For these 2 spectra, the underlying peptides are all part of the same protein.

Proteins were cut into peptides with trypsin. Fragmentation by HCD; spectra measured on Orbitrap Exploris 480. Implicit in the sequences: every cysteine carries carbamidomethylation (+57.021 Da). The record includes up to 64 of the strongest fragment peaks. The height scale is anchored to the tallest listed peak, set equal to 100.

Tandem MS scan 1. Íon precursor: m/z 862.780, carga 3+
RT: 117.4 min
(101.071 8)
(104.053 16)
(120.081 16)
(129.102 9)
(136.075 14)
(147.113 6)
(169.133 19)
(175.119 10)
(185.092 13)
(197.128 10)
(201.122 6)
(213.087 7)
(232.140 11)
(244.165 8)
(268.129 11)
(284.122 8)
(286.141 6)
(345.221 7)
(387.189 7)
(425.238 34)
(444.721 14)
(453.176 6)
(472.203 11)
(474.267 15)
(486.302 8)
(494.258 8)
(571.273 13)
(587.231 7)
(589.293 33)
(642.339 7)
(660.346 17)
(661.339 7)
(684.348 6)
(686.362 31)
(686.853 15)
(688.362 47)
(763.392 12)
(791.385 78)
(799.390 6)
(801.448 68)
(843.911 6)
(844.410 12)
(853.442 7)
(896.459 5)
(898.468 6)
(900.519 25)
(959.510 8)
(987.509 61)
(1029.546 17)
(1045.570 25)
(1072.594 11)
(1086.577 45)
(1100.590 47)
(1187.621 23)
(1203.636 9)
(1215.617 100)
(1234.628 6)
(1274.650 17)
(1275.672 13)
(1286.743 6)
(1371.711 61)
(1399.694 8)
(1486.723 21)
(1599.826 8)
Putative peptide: RYPVGSMPVIDPSTGEVLVDELGR
Conf.: 0.99
Other contenders: none in contention
Peak labels: 104.05: immonium M, 136.08: immonium Y, 169.13: int(PV-CO), 175.12: y1+, 185.09: int(PS), 197.13: int(PV), 213.09: int(DP), 232.14: y2+, 286.14: y5-H2O++, 345.22: y3+, 387.19: b7-H2O++, 425.24: int(PVID), 444.72: b8++, 472.20: int(PSTGE), 474.27: y4+, 494.26: b9++, 571.27: int(PSTGEV), 589.29: y5+, 642.34: b6-H2O+, 660.35: b6+, 686.36: y13++, 688.36: y6+, 763.39: a7+, 791.39: b7+, 801.45: y7+, 843.91: b16++, 898.47: y17++, 900.52: y8+, 959.51: a9+, 987.51: b9+, 1029.55: y9+, 1072.59: a10+, 1086.58: y10+, 1100.59: b10+, 1187.62: y11+, 1215.62: b11+, 1274.65: y12+, 1371.71: y13+, 1399.69: b13+, 1486.72: y14+, 1599.83: y15+

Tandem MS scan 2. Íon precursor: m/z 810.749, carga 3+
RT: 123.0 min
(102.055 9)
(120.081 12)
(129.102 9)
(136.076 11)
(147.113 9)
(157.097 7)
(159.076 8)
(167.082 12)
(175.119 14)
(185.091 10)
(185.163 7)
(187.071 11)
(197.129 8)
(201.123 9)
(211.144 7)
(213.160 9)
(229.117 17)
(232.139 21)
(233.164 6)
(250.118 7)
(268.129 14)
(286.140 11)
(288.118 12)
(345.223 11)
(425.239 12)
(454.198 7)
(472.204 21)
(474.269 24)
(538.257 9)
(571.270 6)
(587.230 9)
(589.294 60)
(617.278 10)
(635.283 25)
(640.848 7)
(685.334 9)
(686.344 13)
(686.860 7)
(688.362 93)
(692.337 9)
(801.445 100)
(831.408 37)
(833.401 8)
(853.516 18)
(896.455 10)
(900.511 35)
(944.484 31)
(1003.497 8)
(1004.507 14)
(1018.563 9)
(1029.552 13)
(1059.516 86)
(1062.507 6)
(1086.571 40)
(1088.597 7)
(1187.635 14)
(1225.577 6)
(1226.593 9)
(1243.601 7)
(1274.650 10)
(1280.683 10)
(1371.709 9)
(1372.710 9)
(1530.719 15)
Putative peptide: YPVGSMPVIDPSTGEVLVDELGR
Conf.: 0.99
Other contenders: none in contention
Peak labels: 102.06: immonium E, 129.10: int(VG-CO), 136.08: immonium Y, 157.10: int(VG), 159.08: int(TG), 167.08: int(PS-H2O), 175.12: y1+, 185.09: int(PS), 185.16: int(VI-CO), 187.07: int(GE), 197.13: int(PV), 201.12: int(ID-CO), 213.16: int(VI), 229.12: int(ID), 232.14: y2+, 286.14: y5-H2O++, 288.12: int(TGE), 345.22: y3+, 425.24: int(PVID), 472.20: int(PSTGE), 474.27: y4+, 571.27: int(PSTGEV), 589.29: y5+, 617.28: b6-H2O+, 635.28: b6+, 688.36: y6+, 801.45: y7+, 831.41: b8+, 900.51: y8+, 944.48: b9+, 1029.55: y9+, 1059.52: b10+, 1086.57: y10+, 1187.64: y11+, 1225.58: b12-H2O+, 1243.60: b12+, 1274.65: y12+, 1371.71: y13+, 1372.71: y13+ isotope, 1530.72: b15+

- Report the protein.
  Dehydrogenase (pRL110236, Q1M6F0, Rhizobium johnstonii).

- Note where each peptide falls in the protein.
  RYPVGSMPVIDPSTGEVLVDELGR (766-789), YPVGSMPVIDPSTGEVLVDELGR (767-789).

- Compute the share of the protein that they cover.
  3% (24 of 853 residues).